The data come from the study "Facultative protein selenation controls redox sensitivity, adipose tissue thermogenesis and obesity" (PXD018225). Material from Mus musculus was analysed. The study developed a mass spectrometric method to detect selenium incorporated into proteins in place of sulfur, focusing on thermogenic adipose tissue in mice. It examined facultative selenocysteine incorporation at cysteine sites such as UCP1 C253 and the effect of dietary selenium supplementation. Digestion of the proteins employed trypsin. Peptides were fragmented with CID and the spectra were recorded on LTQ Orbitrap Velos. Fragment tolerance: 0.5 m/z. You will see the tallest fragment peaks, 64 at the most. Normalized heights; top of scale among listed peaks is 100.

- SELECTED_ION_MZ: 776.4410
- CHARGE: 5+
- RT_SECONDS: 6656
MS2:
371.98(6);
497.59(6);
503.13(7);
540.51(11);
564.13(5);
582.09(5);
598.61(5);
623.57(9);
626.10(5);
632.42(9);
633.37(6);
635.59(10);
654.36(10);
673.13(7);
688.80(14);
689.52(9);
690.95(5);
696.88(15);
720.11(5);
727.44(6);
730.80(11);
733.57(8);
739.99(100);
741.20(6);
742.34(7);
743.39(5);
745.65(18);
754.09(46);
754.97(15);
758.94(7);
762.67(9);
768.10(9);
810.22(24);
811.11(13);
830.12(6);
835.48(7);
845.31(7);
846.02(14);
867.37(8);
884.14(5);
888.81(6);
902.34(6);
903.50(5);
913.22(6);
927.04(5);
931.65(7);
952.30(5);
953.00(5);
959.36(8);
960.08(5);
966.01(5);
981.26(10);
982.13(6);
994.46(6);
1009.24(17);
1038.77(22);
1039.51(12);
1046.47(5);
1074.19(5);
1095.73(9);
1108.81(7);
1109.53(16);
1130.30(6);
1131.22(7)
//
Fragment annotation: 981.26 y14^2, 1038.77 y15^2, 730.80 y16^3, 632.42 b9^2, 688.80 b10^2, 745.65 b11^2, 810.22 b12^2, 754.09 y11^2 or y17^3, 959.36 b15^2 or y23^3
Match: (tmt)-K(tmt)DGSASGTTLLEALDC(nem)ILPPTRPTDK(tmt)PLR, 99%
Modifications: a TMT 6/10/11-plex tag on the N-terminus, a TMT 6/10/11-plex tag on K1, N-ethylmaleimide on C16 and a TMT 6/10/11-plex tag on K26 | Formula: C162[13C]12H292N41[15N]3O52S | Bonds covered: 7 of 28 | Protein: Elongation factor 1-alpha 1 (Eef1a1, P10126) | Precursor neutral mass: 3877.169 Da